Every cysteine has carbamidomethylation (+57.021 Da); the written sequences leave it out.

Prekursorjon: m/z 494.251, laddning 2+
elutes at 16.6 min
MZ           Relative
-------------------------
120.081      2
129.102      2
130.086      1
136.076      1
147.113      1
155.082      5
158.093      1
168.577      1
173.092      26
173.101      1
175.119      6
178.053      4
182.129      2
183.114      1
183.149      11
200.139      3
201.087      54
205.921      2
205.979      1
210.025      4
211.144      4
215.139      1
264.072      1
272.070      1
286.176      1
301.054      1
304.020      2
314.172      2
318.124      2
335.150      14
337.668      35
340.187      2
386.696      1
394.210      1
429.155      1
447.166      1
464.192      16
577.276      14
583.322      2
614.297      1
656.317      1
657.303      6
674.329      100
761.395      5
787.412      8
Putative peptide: AEIPIECR (confidence 99%)
Calculated monoisotopic mass: 986.4855 Da | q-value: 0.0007 | From protein: Zona pellucida sperm-binding protein 3 (ZP3, P21754) | Residues: 134-141 | Taxon: Homo sapiens
Fragment assignments:
m/z 674.329: y5
m/z 201.087: b2
m/z 337.668: y5++
m/z 173.092: a2
m/z 464.192: y3
m/z 577.276: y4
m/z 335.150: y2
m/z 183.149: IP-CO internal
m/z 787.412: y6
m/z 175.119: y1
m/z 657.303: y5-NH3
m/z 211.144: IP internal
m/z 340.187: EIP internal
m/z 318.124: y2-NH3
m/z 314.172: b3
m/z 394.210: y6++
m/z 656.317: y5-H2O
m/z 158.093: y1-NH3
m/z 447.166: y3-NH3
m/z 286.176: a3

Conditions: Sample: Homo sapiens. Experimental condition: material: oocyte (single cell); time: germinal vesicle stage; treatment: none (immature). Protein digestion was performed with trypsin. The measurements used Q Exactive HF as the mass spectrometer and HCD for fragmentation.